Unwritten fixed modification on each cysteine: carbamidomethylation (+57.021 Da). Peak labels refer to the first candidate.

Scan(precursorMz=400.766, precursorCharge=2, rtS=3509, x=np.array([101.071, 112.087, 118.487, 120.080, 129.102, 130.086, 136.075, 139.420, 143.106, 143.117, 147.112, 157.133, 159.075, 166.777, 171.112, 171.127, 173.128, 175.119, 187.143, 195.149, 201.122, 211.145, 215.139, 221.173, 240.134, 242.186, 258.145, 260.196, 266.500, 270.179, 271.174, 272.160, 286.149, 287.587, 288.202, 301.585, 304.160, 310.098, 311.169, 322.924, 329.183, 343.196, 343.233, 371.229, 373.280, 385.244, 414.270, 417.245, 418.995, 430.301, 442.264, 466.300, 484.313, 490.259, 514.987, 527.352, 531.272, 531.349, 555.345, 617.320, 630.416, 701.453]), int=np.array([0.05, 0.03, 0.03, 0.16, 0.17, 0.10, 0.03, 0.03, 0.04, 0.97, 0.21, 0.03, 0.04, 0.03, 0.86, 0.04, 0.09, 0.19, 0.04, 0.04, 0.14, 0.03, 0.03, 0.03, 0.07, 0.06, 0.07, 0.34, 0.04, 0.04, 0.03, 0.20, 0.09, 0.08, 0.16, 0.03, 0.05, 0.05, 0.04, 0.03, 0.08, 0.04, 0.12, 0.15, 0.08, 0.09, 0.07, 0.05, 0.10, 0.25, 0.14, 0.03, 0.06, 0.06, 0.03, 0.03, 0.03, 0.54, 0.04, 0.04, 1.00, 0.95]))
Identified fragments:
y1 147.112
y2 260.196
y3 373.280
y4 430.301
y5 531.349
y6 630.416
y7 701.453
b2 171.112
b3 270.179
b4 371.229
y1-H2O 129.102
y1-NH3 130.086
a2 143.117
a3 242.186
a4 343.233
int. TG 159.075
int. VT-CO 173.128
int. VT 201.122
int. VTG-H2O 240.134
int. VTG 258.145
int. AVT 272.160
int. AVTG 329.183
int. TGLL 385.244
Suggested sequence: VAVTGLLK - 99%
Modifications: none
Intensity explained: 75%
Backbone bonds with an ion: 7 of 7
Measured neutral mass: 799.517 Da
Stretches of unproven order: none

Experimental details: Species: Marchantia polymorpha. Conditions of this sample: run type: fraction series; material: thallus with rhizoids; pooled conditions: Tak-1, Tak-2, Mpfer-1, Mpmri-1; extract: strong cation exchange fractionation; fraction: SCX fraction 7. The enzyme used for digestion was trypsin. For these measurements the instrument was Q Exactive Plus and fragmentation was done by HCD.